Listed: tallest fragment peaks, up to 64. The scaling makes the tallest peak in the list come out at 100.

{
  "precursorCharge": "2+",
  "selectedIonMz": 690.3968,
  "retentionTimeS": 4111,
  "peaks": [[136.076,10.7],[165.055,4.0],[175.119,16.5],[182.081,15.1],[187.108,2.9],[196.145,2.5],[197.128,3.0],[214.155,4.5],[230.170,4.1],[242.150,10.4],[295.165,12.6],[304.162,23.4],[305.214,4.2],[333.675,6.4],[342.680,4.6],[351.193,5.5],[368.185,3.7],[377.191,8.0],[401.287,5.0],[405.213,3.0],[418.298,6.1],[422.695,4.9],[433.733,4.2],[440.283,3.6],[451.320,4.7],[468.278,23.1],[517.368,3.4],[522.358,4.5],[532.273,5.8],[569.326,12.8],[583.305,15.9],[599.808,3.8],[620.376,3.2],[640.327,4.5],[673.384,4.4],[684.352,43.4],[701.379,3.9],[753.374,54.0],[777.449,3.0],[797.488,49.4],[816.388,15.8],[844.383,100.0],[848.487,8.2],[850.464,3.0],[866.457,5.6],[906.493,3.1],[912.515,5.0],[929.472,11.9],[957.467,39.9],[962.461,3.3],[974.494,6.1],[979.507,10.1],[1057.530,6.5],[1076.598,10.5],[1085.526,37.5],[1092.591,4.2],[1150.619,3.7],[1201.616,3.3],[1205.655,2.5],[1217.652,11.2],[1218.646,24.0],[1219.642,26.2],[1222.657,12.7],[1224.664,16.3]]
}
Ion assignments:
* 136.08 = imm Y
* 175.12 = y1
* 305.21 = tag ion
* 401.29 = y3
* 440.28 = a1
* 468.28 = b1
* 583.31 = b2
* 640.33 = b3
* 797.49 = y7
* 850.46 = b5
* 912.52 = y8
* 979.51 = b6
* 1092.59 = b7
Assignment: (tmtpro)-YDGPIEILR (0.99)
Modifications: a TMTpro tag on the N-terminus
Molecular formula: C57[13C]7H103N13[15N]2O18
Calculated mass: 1378.7781 Da
Mass error: +0.7 ppm
Intensity explained: 20%
Backbone bonds with an ion: 7 of 8
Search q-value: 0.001
Residues the ladder does not order: P4-I5

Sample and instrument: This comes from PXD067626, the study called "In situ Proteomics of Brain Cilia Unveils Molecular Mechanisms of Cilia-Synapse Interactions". The origin of the sample is Mus musculus. Sample conditions: extract: streptavidin-enriched biotinylated proteins; fraction: fraction 4. Proteins were cut into peptides with trypsin. Precursor fragmentation: HCD.